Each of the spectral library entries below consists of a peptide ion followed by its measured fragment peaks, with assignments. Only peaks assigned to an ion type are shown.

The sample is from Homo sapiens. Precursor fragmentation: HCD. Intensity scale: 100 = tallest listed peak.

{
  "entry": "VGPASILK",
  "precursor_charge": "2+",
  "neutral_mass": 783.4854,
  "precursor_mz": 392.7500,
  "peakList": {"127.088": [5.6, "internal GP-CO"], "129.103": [18.2, "a2"], "130.087": [7.9, "y1-NH3"], "141.103": [7.6, "internal PA-CO"], "147.113": [13.6, "y1"], "155.082": [5.0, "internal GP"], "157.098": [15.3, "b2"], "169.099": [6.7, "internal PA"], "201.125": [2.2, "internal SI"], "226.120": [4.0, "internal GPA"], "238.120": [5.8, "internal PAS-H2O"], "242.187": [1.9, "y2-H2O"], "254.152": [6.3, "b3"], "256.130": [9.0, "internal PAS"], "260.198": [13.7, "y2"], "272.163": [2.4, "internal ASI"], "314.706": [100.0, "y6(2+)"], "343.218": [8.0, "y7(2+)"], "369.214": [11.8, "internal PASI"], "373.283": [4.5, "y3"], "460.314": [20.8, "y4"], "482.300": [5.0, "internal PASIL"], "531.353": [31.5, "y5"], "628.406": [39.5, "y6"], "667.419": [3.6, "y7-H2O"], "685.427": [79.8, "y7"]}
}
Certainty: 99%

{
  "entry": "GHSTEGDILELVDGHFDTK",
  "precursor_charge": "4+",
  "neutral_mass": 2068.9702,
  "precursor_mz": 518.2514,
  "peakList": {"110.071": [8.6, "immonium H"], "129.102": [13.0, "y1-H2O"], "147.113": [9.3, "y1"], "195.088": [25.3, "b2"], "215.139": [53.9, "internal LE-CO"], "230.150": [8.1, "y2-H2O"], "243.134": [49.5, "internal LE"], "248.160": [66.3, "y2"], "282.119": [10.9, "b3"], "310.114": [7.4, "internal DGH"], "356.217": [9.6, "internal ILE"], "410.185": [11.7, "y7(2+)"], "457.181": [13.1, "internal DGHF"], "459.719": [15.4, "y8(2+)"], "510.256": [14.4, "y4"], "512.208": [11.5, "b5"], "516.261": [20.4, "y9(2+)"], "569.231": [7.2, "b6"], "571.778": [19.5, "y10-H2O(2+)"], "580.783": [15.2, "y10(2+)"], "637.324": [12.3, "y11(2+)"], "666.247": [16.9, "b7-H2O"], "684.257": [100.0, "b7"], "704.336": [26.5, "y6"], "769.346": [10.7, "a8"], "779.330": [14.4, "b8-H2O"], "797.341": [57.1, "b8"], "819.362": [54.6, "y7"], "918.431": [35.0, "y8"], "1031.515": [13.6, "y9"]}
}
Certainty: 99%

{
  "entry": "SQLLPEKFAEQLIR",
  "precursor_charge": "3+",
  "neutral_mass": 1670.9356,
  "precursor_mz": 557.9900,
  "peakList": {"120.081": [58.9, "immonium F"], "175.119": [54.0, "y1"], "199.071": [10.2, "b2-NH3"], "199.108": [23.9, "internal PE-CO"], "199.181": [32.5, "internal LL-CO"], "216.098": [100.0, "b2"], "227.103": [28.3, "internal PE"], "227.175": [10.8, "internal LL"], "288.203": [11.5, "y2"], "329.182": [25.5, "b3"], "355.198": [14.5, "internal PEK"], "502.800": [15.9, "y8(2+)"], "529.350": [14.5, "y4"], "615.846": [30.7, "y10(2+)"], "658.389": [21.2, "y5"], "729.426": [37.8, "y6"], "876.494": [66.0, "y7"], "1004.592": [27.2, "y8"], "1133.636": [10.7, "y9"], "1230.683": [11.9, "y10"]}
}
Certainty: 90%

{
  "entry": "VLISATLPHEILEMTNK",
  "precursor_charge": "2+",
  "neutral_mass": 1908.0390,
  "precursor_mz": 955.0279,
  "peakList": {"185.165": [22.2, "a2"], "201.123": [5.6, "internal IS"], "213.159": [38.7, "b2"], "235.119": [10.1, "internal PH"], "261.155": [9.3, "y2"], "326.244": [8.9, "b3"], "362.203": [8.9, "y3"], "493.243": [8.9, "y4"], "567.350": [21.8, "b6-H2O"], "585.362": [10.6, "b6"], "606.310": [10.1, "y10(2+)"], "622.281": [7.2, "y5"], "680.432": [6.0, "b7-H2O"], "719.371": [9.8, "internal PHEILE"], "735.372": [8.9, "y6"], "792.410": [8.6, "y14(2+)"], "848.456": [5.7, "y7"], "848.946": [7.7, "y15(2+)"], "849.448": [14.8, "y15(2+) isotope"], "977.492": [7.5, "y8"], "1114.559": [6.4, "y9"], "1194.594": [6.9, "y10-NH3"], "1211.607": [100.0, "y10"], "1307.680": [5.3, "y11-NH3"], "1324.688": [11.6, "y11"], "1425.736": [16.4, "y12"], "1496.761": [5.5, "y13"], "1497.775": [7.3, "y13 isotope"], "1583.811": [16.7, "y14"], "1696.876": [5.6, "y15"]}
}
Certainty: 99%